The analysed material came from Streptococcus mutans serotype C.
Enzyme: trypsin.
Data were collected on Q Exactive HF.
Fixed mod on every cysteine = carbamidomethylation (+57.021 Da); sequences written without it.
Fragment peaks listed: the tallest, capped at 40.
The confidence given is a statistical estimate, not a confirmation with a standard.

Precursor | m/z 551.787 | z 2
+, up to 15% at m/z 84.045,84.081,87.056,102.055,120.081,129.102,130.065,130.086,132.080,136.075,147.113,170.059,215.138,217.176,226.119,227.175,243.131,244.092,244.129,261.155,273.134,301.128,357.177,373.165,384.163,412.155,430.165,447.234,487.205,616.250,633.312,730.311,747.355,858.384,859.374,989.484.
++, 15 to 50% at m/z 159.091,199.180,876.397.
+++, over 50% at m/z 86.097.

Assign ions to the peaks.
ion	m/z
Imm-L/I	86.097
a2	199.180
Imm-W	159.091
y6	876.397
y1-H2O	129.102
y3	447.234
y2	261.155
b2	227.175
Imm-K-NH3	84.081
y7	989.484
y5	747.355
internal EN	244.092
y4	633.312
Imm-E-H2O	84.045
y1	147.113
internal NW	301.128
y6-H2O	858.384
y6-NH3	859.374
internal NWW	487.205
y1-NH3	130.086
y2-NH3	244.129
internal IE	243.131
internal IEN	357.177
Imm-N	87.056
internal NW-CO	273.134
internal IE-CO	215.138
internal ENWW	616.250
internal WW	373.165
Imm-E	102.055

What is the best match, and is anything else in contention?
IIENWWNK - 0.99

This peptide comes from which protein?
NH(3)-dependent NAD(+) synthetase (nadE, Q8CWY4), residues 250 to 257.